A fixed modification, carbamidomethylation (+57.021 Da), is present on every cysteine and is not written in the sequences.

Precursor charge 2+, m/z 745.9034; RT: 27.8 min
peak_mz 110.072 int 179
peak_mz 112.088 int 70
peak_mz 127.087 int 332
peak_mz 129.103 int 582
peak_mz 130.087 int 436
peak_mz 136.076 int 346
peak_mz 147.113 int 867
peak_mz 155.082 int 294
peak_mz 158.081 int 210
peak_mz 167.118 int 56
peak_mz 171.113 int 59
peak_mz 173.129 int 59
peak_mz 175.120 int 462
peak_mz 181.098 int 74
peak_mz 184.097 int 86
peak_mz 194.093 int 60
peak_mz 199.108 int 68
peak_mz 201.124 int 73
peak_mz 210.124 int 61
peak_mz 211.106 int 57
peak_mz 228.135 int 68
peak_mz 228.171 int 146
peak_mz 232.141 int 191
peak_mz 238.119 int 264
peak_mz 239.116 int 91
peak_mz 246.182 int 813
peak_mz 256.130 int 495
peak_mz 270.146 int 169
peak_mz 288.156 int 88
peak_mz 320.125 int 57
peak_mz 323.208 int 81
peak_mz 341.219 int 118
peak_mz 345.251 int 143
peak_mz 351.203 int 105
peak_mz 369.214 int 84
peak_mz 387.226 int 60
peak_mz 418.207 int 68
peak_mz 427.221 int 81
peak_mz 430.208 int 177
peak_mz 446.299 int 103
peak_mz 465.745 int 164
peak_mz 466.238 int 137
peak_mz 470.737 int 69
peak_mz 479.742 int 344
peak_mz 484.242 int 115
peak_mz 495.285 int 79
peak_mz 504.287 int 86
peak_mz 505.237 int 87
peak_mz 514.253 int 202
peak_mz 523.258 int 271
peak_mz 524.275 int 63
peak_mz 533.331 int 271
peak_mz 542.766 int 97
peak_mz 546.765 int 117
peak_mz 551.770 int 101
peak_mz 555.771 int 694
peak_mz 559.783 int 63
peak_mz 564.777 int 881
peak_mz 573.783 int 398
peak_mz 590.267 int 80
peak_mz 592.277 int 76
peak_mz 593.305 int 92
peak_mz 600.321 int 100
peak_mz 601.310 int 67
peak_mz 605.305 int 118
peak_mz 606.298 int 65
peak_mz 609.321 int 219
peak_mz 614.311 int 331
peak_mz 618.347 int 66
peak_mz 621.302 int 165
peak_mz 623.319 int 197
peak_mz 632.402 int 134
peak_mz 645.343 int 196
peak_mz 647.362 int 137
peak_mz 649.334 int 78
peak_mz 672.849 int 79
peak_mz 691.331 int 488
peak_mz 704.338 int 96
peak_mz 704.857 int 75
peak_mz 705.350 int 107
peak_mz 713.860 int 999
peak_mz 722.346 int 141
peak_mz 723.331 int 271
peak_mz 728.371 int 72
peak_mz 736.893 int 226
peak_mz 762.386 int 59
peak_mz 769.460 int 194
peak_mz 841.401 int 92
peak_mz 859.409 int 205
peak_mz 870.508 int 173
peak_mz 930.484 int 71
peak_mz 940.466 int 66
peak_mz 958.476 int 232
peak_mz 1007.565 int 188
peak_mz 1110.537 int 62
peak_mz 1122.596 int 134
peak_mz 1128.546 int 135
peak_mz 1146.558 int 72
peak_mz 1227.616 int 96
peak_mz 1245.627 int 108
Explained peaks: b11-H2O^2 = 564.78, y1 = 147.11, y2 = 246.18, y1-H2O = 129.10, b3 = 256.13, y1-NH3 = 130.09, b11^2 = 573.78, b9^2 = 479.74, a2 = 127.09, b12-H2O^2 = 614.31, b2 = 155.08, b10^2 = 523.26, y5 = 533.33, b3-H2O = 238.12, b9 = 958.48, precursor-H2O^2 = 736.89, b8 = 859.41, b10-H2O^2 = 514.25, b12^2 = 623.32, y7 = 769.46, y9 = 1007.57, imm. H = 110.07, b8^2 = 430.21, y8 = 870.51, VST-H2O internal = 270.15, b6 = 621.30, y2-H2O = 228.17, y3 = 345.25, b7 = 722.35, b11-H2O = 1128.55, y10 = 1122.60, y6 = 632.40, a4 = 341.22, b5 = 484.24, b12 = 1245.63, b4-H2O = 351.20, y4 = 446.30, b7-H2O = 704.34, b12-H2O = 1227.62, a6 = 593.31, b8-H2O = 841.40, HT internal = 239.12, VST internal = 288.16, y9^2 = 504.29, b4 = 369.21, PTLD internal = 427.22, y9-H2O^2 = 495.29, b13^2 = 672.85, PT-H2O internal = 181.10, TV internal = 201.12, b11 = 1146.56, a9 = 930.48, b9-H2O^2 = 470.74, PT internal = 199.11, a3 = 228.14, y11^2 = 618.35, b9-H2O = 940.47, VSTV internal = 387.23, PT-CO internal = 171.11, TV-CO internal = 173.13
Match: GPTLDHTHVSTVVK, probability 0.99
Mods: none | Chemical formula: C65H107N19O21 | Calculated monoisotopic mass: 1489.7889 Da | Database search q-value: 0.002 | Measured neutral mass: 1489.792 Da

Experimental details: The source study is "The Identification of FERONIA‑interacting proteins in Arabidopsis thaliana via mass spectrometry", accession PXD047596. The sample is from Arabidopsis thaliana. The protease used was trypsin. Instrument = Q Exactive HF-X; fragmentation = HCD.